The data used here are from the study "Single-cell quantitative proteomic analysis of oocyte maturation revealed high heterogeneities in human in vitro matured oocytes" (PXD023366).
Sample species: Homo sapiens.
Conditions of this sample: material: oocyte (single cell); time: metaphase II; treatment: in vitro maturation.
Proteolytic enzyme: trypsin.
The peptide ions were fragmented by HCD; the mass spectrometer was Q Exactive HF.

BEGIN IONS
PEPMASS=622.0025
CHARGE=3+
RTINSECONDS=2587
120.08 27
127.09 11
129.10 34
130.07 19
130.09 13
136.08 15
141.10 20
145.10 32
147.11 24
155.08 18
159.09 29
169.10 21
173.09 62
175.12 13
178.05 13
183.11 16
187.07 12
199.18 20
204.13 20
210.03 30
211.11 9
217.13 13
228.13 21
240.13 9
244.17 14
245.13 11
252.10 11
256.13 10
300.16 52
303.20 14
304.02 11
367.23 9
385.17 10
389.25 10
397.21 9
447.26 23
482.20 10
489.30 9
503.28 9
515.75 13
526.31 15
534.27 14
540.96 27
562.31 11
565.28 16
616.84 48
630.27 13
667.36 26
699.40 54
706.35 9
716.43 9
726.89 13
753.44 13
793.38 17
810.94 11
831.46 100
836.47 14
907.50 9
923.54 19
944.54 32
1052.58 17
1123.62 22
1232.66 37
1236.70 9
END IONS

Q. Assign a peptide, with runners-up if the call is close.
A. TAAPASEIAEGLNLHTIR, probability 99%

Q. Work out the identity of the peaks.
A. 145.10 is a2 | 155.08 is b2-H2O | 173.09 is b2 | 175.12 is y1 | 240.13 is internal-AAP | 256.13 is internal-PAS | 300.16 is internal-EGL | 389.25 is y3 | 526.31 is y4 | 540.96 is y15 3+ | 562.31 is y10 2+ | 726.89 is y13 2+ | 753.44 is y6 | 810.94 is y15 2+ | 923.54 is y8 | 1052.58 is y9 | 1123.62 is y10 | 1236.70 is y11